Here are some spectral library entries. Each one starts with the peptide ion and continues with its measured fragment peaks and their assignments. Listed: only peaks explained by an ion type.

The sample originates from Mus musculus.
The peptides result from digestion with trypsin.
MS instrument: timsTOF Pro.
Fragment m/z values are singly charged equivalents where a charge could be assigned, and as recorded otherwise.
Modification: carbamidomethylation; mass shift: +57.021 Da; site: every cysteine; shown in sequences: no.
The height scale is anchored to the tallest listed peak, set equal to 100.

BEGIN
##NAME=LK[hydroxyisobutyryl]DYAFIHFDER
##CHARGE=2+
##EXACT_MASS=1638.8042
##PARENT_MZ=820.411
No.	mass	Relative intensity	annotation
1	304.161	3	y2
2	443.248	2	b3
3	564.265	1	internal K[hydroxyisobutyryl]DYA
4	566.262	3	y4
5	606.312	2	b4
6	677.346	2	b5
7	703.313	11	y5
8	763.871	2	y11^2
9	816.395	4	y6
10	937.496	1	b7
11	963.472	7	y7
12	1034.503	5	y8
13	1074.562	1	b8
14	1197.573	3	y9
15	1312.595	6	y10
16	1336.651	2	b10
17	1639.811	100	precursor
END
Posterior probability: 0.90

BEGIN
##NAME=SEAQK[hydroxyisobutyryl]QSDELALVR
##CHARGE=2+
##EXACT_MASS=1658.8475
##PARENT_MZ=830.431
No.	mass	Relative intensity	annotation
1	274.189	1	y2
2	288.117	1	b3
3	416.183	1	b4
4	630.310	8	b5
5	743.362	1	b13^2
6	758.376	2	b6
7	815.465	4	y7
8	845.406	5	b7
9	902.497	5	y8
10	1030.562	2	y9
11	1244.680	2	y10
12	1443.783	4	y12
13	1659.851	100	precursor
END
Posterior probability: 0.90